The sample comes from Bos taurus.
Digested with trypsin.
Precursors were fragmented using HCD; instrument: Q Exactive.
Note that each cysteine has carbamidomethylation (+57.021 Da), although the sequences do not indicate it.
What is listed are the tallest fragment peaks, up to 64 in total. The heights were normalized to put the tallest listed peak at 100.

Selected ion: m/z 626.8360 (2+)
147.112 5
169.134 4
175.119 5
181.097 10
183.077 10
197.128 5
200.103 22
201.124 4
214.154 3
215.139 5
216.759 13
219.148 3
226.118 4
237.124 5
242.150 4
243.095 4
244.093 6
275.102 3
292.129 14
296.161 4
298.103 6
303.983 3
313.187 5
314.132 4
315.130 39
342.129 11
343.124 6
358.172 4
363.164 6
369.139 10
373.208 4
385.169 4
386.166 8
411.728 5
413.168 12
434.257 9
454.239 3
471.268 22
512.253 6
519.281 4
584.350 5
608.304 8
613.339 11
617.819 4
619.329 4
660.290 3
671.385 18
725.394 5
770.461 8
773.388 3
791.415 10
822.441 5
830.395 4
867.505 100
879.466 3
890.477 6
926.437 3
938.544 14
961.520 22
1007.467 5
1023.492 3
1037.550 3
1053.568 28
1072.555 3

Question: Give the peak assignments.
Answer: {"175.119": "y1+ +R", "471.268": "y4+ +PQA", "584.350": "y5+ +L", "671.385": "y6+ +S", "867.505": "y8+ +PV", "434.257": "y8++", "938.544": "y9+ +A", "1053.568": "y10+ +D", "200.103": "b2+ +AQ", "315.130": "b3+ +D", "386.166": "b4+ +A", "454.239": "y4-NH3+", "183.077": "b2-NH3+", "298.103": "b3-NH3+", "369.139": "b4-NH3+", "358.172": "a4+", "169.134": "internal-PV-CO", "197.128": "internal-PV", "201.124": "internal-SL", "226.118": "internal-PQ", "244.093": "internal-QD"}

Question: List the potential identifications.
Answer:
1. AQDAPVSLPQAR (0.99)

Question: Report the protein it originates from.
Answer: Nestin (NES, A0AAA9SDR8), residues 407 to 418.